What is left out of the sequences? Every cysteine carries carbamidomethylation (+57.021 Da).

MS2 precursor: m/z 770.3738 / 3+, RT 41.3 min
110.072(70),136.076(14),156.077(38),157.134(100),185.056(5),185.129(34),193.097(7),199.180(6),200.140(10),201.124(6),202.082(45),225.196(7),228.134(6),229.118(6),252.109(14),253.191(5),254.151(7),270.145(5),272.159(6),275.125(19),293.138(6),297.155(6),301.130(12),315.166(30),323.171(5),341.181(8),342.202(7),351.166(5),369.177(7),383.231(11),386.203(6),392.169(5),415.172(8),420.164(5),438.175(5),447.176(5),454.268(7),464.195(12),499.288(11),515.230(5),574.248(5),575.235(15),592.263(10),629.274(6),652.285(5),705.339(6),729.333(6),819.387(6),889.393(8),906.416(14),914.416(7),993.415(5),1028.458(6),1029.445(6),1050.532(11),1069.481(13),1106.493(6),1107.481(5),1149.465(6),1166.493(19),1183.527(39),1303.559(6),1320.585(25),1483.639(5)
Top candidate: ALSNLIDVYHNYSNIQGNHH (prob. 99%)
PTMs: none
Molecular formula: C101H149N31O32
Calculated mass: 2308.0985 Da
Precursor mass error: +0.5 ppm
Bond coverage: 15 of 19
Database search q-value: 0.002
Neutral mass: 2308.100 Da
Termini: one end was not made by the enzyme
Order not fixed by the main ion series: A1-L2, I6-V8, G17-N18
Marked peaks:
156.077,y1
293.138,y2
464.195,y4
592.263,y5
705.339,y6
819.387,y7
906.416,y8
1069.481,y9
1183.527,y10
1320.585,y11
1483.639,y12
185.129,b2
272.159,b3
386.203,b4
499.288,b5
275.125,y2-H2O
447.176,y4-NH3
575.235,y5-NH3
889.393,y8-NH3
1166.493,y10-NH3
1303.559,y11-NH3
652.285,y11-NH3(2+)
254.151,b3-H2O
369.177,b4-NH3
157.134,a2
200.140,NL-CO internal
201.124,LS internal
202.082,SN internal
228.134,NL internal
229.118,ID internal
252.109,HN internal
297.155,LSN-H2O internal
301.130,YH internal
315.166,LSN internal
342.202,LID internal
415.172,YHN internal
110.072,imm(H)
136.076,imm(Y)

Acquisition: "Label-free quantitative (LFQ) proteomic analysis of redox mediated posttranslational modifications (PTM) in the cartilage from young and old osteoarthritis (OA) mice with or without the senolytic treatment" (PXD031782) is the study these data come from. This one is from Mus musculus. Conditions of this sample: strain: C57BL/6; material: knee joint cartilage; health: osteoarthritis (anterior cruciate ligament transection). Digestion protease: trypsin. Instrument used: Q Exactive HF.